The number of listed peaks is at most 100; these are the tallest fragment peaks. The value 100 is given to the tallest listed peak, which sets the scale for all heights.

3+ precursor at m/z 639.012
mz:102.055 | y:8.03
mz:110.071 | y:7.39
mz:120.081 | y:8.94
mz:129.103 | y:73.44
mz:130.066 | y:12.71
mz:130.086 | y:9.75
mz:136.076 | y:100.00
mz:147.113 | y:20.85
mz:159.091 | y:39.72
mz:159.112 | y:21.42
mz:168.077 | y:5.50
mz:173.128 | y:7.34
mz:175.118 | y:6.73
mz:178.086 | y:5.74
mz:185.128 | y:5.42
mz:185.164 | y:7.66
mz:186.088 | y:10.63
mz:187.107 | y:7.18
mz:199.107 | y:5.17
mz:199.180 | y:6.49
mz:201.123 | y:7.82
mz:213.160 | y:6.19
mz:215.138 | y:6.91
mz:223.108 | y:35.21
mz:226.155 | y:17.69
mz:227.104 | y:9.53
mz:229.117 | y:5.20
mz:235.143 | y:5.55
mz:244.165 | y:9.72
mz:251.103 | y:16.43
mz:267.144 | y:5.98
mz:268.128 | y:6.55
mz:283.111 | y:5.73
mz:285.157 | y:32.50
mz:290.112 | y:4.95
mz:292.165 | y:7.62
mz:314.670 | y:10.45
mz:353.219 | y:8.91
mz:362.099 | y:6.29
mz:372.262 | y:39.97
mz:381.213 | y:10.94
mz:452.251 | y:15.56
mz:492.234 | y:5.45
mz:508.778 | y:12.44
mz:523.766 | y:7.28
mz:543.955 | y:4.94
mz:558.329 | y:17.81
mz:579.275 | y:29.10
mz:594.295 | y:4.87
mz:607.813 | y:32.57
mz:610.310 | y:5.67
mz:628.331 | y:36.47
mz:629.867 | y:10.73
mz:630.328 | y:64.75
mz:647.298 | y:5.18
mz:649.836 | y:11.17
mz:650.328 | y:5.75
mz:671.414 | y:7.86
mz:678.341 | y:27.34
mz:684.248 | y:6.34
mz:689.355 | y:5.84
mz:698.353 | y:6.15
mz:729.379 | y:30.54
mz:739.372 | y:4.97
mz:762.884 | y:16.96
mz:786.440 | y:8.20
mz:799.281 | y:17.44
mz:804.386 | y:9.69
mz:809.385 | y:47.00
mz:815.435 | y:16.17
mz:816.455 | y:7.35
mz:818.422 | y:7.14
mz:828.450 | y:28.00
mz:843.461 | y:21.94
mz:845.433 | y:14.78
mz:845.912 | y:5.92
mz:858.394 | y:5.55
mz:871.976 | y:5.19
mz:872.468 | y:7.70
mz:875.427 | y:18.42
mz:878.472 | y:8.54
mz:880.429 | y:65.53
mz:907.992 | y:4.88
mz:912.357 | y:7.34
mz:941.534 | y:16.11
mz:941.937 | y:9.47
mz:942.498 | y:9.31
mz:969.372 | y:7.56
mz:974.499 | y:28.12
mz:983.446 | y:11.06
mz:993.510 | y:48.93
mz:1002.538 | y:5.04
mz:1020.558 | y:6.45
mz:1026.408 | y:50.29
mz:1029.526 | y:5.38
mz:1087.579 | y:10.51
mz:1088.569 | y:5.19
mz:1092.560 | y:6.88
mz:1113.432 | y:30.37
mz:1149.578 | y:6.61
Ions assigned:
y1 +K	147.113
y2 +P	244.165
y6	628.331
y6^2	314.670
y7 +T	729.379
y8 +V	828.450
y9 +I	941.534
b7	804.386
b8 +A	875.427
b9 +V	974.499
b10 +I	1087.579
y1-18	129.103
y1-17	130.086
y2-18	226.155
b8-17	858.394
Imm-E	102.055
Imm-F	120.081
Likeliest peptide: VKFEDNAAVIVTPEGTPK
Est. probability: 0.90
PTMs: none | Share of listed intensity explained: 22% | From protein: Large ribosomal subunit protein uL14 (rpl14, Q6LXE3) | Position in protein: 88-105

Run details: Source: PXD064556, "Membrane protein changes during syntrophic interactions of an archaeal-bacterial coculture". The study covers Nitratidesulfovibrio vulgaris str. Hildenborough and Methanococcus maripaludis S2. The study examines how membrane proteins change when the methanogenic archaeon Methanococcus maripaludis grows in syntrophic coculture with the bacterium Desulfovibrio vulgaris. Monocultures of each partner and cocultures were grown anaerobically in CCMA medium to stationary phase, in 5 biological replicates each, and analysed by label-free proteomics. The sample: treatment: monoculture; material: whole cells; medium: CCMA medium, anaerobic, 37 °C; time: stationary phase. Digestion of the proteins employed trypsin. Which instrument and fragmentation? Orbitrap Exploris 480 and HCD.